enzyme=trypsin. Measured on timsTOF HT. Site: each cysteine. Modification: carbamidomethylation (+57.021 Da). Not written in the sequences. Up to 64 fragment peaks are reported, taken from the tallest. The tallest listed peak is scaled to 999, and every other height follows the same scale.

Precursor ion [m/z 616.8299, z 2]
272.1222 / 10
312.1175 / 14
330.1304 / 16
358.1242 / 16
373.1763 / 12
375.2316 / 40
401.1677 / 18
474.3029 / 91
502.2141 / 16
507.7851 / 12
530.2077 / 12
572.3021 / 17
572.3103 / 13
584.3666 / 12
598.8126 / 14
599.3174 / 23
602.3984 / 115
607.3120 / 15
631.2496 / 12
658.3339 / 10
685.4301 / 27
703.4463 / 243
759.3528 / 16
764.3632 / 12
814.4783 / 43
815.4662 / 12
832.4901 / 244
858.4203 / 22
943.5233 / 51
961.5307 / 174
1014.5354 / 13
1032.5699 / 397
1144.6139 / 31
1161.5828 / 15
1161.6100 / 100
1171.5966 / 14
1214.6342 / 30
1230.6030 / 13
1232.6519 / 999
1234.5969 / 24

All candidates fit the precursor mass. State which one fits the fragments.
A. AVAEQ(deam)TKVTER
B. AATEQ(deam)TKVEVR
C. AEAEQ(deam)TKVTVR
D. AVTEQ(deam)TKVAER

Option C: AEAEQ(deam)TKVTVR. Matched b and y ions by option: 1 for A, 3 for B, 14 for C and 1 for D.

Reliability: very strong, 99%
What each peak is: b3 at 272.12, internal EAE-18 at 312.12, internal EAE at 330.13, y3 at 375.23, b4 at 401.17, y4 at 474.30, a5 at 502.21, y9-18^2+ at 507.79, b5 at 530.21, y10-18^2+ at 572.30, y5 at 602.40, b6 at 631.25, y6-18 at 685.43, y6 at 703.45, b7 at 759.35, y7-18 at 814.48, y7-17 at 815.47, y7 at 832.49, b8 at 858.42, y8-18 at 943.52, y8 at 961.53, y9 at 1032.57, y10 at 1161.61, prec at 1232.65